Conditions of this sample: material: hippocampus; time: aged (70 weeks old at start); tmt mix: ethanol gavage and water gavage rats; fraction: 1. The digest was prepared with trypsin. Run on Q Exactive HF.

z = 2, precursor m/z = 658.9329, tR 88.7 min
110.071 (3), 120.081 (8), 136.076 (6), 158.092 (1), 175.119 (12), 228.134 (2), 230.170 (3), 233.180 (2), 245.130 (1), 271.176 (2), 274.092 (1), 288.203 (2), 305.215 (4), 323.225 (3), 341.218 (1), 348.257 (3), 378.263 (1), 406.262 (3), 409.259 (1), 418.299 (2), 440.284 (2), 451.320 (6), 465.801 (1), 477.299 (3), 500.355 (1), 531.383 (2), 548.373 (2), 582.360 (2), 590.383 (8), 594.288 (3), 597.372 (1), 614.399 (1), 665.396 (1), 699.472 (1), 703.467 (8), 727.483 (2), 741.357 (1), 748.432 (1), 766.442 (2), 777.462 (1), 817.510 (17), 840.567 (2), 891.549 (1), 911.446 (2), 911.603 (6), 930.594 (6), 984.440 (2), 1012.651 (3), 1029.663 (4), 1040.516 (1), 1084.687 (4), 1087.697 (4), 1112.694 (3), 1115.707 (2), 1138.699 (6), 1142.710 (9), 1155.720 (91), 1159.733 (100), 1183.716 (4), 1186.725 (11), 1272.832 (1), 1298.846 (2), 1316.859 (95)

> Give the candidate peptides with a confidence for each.
(+304.21)-TALLNIVLR (99%)

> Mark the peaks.
y1+ 175.119
y2+ 288.203
y4+ 500.355
y5+ 614.399
y6+ 727.483
y7+ 840.567
y8+ 911.603
b1+ 406.262
b2+ 477.299
b3+ 590.383
b4+ 703.467
b5+ 817.510
b6+ 930.594
b7+ 1029.663
y1-NH3+ 158.092
y2-NH3+ 271.176
y5-NH3+ 597.372
a1+ 378.263
parent+ 1316.859
intact tag 305.215